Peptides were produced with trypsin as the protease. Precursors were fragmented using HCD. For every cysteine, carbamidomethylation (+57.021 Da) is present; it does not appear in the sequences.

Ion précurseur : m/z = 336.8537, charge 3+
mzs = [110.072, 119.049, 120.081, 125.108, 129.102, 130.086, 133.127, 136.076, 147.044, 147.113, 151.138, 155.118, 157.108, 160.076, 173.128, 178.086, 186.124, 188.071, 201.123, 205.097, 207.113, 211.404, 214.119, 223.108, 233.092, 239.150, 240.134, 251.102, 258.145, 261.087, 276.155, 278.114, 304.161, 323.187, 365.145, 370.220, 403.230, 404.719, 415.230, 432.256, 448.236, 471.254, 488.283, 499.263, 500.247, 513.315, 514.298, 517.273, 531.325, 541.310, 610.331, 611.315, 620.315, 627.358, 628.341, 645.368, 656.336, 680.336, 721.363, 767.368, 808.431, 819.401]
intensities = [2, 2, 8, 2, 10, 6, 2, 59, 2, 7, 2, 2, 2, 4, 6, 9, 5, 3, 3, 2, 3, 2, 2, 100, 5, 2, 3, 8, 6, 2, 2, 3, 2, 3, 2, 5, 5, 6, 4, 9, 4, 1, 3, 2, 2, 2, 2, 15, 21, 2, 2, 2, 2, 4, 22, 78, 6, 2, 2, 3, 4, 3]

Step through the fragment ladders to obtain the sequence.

Precursor m/z = 336.8537, charge = 3+, neutral mass = 1007.539 Da.

The y series goes from the C-terminus, and its starting value is water plus a proton (19.018):
y1 147.113: +128.095 = K
y2 276.155: +129.042 = E
y3 432.256: +156.101 = R
y4 531.325: +99.069 = V
y5 645.368: +114.043 = N
y6 808.431: +163.063 = Y
MH+ minus the last y ion: 200.12 = a gap (could be L/I + S, or T + V, in either order)

Reading, N- to C-terminus: [200.12 Da]YNVREK (unresolved stretches are given as masses).

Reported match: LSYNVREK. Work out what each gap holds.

200.12: LS, 200.116 by calculation
Total: 1007.540 Da calculated, 1007.539 Da from the precursor.

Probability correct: 0.99
Peak identities: y1-H2O 129.102 | y1-NH3 130.086 | Y immonium 136.076 | y1 147.113 | a2 173.128 | int NV-CO 186.124 | b2 201.123 | int NV 214.119 | int SY-CO 223.108 | int SY-H2O 233.092 | int SY 251.102 | y2-H2O 258.145 | y2 276.155 | int YN 278.114 | y5 2+ 323.187 | int SYN 365.145 | int NVR 370.220 | y6 2+ 404.719 | y3-NH3 415.230 | y3 432.256 | y7 2+ 448.236 | int NVRE 499.263 | y4-H2O 513.315 | y4-NH3 514.298 | y4 531.325 | y5-H2O 627.358 | y5-NH3 628.341 | y5 645.368 | y6 808.431